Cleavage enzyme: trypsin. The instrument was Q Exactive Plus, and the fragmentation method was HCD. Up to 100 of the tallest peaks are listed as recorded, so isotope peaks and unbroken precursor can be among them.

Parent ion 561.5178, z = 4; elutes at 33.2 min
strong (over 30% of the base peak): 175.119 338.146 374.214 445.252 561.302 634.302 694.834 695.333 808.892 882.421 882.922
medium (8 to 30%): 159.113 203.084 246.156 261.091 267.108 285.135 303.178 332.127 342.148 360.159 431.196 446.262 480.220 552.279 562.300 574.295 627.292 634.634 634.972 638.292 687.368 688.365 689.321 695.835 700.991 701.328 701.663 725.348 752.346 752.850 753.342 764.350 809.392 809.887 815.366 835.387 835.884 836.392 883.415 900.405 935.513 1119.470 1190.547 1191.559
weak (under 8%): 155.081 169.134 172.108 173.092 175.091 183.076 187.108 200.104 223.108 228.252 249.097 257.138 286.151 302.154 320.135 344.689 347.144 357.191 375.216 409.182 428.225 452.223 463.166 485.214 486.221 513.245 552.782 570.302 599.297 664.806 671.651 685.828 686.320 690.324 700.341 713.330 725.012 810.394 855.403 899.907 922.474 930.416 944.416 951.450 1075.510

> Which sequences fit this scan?
AAAEHFIDIRPMSDDEAAQR, 99%

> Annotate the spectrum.
y1	175.119
y2	303.178
y3	374.214
y4	445.252
y5	574.295
y6	689.321
y10	1119.470
y11(2+)	638.292
y12(2+)	694.834
y13(2+)	752.346
y14(2+)	808.892
y15(2+)	882.421
y16(3+)	634.302
y18(3+)	700.991
b5	480.220
b6	627.292
b8	855.403
b15(2+)	835.387
b16(2+)	899.907
y2-NH3	286.151
y3-NH3	357.191
y4-NH3	428.225
y12-H2O(2+)	685.828
y12-NH3(2+)	686.320
a5	452.223
a6	599.297
int(AQ-CO)	172.108
int(AQ)	200.104
int(EH-H2O)	249.097
int(HF-CO)	257.138
int(EH)	267.108
int(HF)	285.135
int(AEH-H2O)	320.135
int(AEH)	338.146
int(AAEH)	409.182
int(AEHF)	485.214
int(HFID)	513.245
y3 isotope	375.216
y16(3+) isotope	634.634
y16(3+) 2nd isotope	634.972
y6 isotope	690.324
y12(2+) isotope	695.333
y12(2+) 2nd isotope	695.835
y18(3+) isotope	701.328
y18(3+) 2nd isotope	701.663
y13(2+) isotope	752.850
y14(2+) isotope	809.392
y14(2+) 2nd isotope	809.887
y14(2+) 3rd isotope	810.394
b15(2+) isotope	835.884
b15(2+) 2nd isotope	836.392
y15(2+) isotope	882.922

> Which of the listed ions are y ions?
y1, y2, y3, y4, y5, y6, y10, y11, y12, y13, y14, y15, y16 and y18.

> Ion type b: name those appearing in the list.
b5, b6, b8, b15 and b16.